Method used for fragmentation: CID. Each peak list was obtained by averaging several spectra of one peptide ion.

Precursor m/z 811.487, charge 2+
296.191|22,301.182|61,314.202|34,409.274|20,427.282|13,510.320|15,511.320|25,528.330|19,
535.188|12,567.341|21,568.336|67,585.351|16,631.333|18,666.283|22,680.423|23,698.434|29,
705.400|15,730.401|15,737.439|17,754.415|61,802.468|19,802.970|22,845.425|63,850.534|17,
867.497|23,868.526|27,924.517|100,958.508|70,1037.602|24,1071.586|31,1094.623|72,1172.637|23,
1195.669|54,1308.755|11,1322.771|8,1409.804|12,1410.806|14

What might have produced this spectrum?
VLTLTGLGLWGPLPGK (0.99)

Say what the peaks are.
301.182 = y3, 511.320 = y5, 568.336 = y6, 754.415 = y7, 867.497 = y8, 924.517 = y9, 1037.602 = y10, 1094.623 = y11, 1195.669 = y12, 1308.755 = y13, 1409.804 = y14, 705.400 = y14²⁺, 314.202 = b3, 427.282 = b4, 528.330 = b5, 585.351 = b6, 698.434 = b7, 868.526 = b9, 296.191 = b3-H2O, 409.274 = b4-H2O, 510.320 = b5-H2O, 567.341 = b6-H2O, 680.423 = b7-H2O, 737.439 = b8-H2O, 850.534 = b9-H2O, 802.468 = p-H2O²⁺, 802.970 = p-NH3²⁺, 1410.806 = y14+i

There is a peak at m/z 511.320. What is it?
That's y5 at m/z 511.320, in other words the last 5 residues (PLPGK), charge 1+.

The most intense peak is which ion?
What appears at m/z 924.517 is y9, namely the last 9 residues (GLWGPLPGK), charge 1+.

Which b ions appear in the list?
b3, b4, b5, b6, b7 and b9.

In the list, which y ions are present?
y3, y5, y6, y7, y8, y9, y10, y11, y12, y13 and y14.